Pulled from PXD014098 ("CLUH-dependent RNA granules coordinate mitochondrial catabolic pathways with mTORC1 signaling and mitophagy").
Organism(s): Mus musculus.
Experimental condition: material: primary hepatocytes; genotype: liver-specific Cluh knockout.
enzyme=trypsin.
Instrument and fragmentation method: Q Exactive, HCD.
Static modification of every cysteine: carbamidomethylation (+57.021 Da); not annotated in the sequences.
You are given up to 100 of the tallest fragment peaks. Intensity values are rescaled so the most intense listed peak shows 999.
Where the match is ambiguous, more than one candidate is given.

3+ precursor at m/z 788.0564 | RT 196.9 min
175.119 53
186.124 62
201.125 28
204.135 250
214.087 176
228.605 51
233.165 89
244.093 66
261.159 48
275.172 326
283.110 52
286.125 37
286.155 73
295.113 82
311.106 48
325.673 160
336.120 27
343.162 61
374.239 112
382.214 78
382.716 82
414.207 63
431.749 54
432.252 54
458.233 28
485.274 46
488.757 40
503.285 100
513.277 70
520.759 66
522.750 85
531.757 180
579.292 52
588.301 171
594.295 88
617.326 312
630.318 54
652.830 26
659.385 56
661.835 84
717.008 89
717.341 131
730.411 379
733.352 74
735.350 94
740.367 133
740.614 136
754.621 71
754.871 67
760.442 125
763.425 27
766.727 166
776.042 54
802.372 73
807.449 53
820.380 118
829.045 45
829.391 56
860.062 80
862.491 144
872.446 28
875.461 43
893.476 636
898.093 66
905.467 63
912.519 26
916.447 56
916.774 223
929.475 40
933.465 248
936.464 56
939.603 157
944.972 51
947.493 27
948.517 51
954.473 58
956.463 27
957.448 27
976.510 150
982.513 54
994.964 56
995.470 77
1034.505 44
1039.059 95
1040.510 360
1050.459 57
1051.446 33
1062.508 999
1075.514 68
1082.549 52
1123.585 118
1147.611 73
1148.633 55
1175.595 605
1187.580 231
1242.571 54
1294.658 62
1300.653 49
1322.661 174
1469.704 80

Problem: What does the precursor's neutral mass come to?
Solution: Using (m/z − 1.00728) × 3, the mass is 2361.147 Da.

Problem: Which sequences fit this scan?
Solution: {"DGTTRTTSLELFM[Oxidation]YLNEVAGK": "confident"}

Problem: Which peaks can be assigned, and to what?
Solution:
y2-H2O: 186.124
internal-SL: 201.125
y2: 204.135
internal-LF-CO: 233.165
internal-NE: 244.093
internal-LF: 261.159
y3: 275.172
internal-M[Oxidation]Y-CO: 283.110
internal-FM[Oxidation]: 295.113
internal-M[Oxidation]Y: 311.106
internal-NEV: 343.162
y4: 374.239
b9-H2O 2+: 458.233
y5-H2O: 485.274
y9-CH4SO 2+: 488.757
y5: 503.285
y9 2+: 520.759
b10-H2O 2+: 522.750
b10 2+: 531.757
b11-H2O 2+: 579.292
b11 2+: 588.301
y10 2+: 594.295
y6: 617.326
b12-H2O 2+: 652.830
b12 2+: 661.835
y7: 730.411
b7: 733.352
b13 2+: 735.350
precursor-CH4SO 3+: 766.727
b8-H2O: 802.372
b8: 820.380
y8-H2O: 875.461
y8: 893.476
a9: 905.467
b9: 933.465
y9-CH4SO: 976.510
b17 2+: 994.964
b17 2+ iso1: 995.470
y9: 1040.510
b10: 1062.508
y10-CH4SO: 1123.585
b11: 1175.595
y10: 1187.580
a12: 1294.658
y11: 1300.653
b12: 1322.661
b13: 1469.704

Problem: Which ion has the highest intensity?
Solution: m/z 1062.508 is labelled b10, which refers to the first 10 residues (DGTTRTTSLE), charge 1+.

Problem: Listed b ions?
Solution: b7, b8, b9, b10, b11, b12, b13 and b17.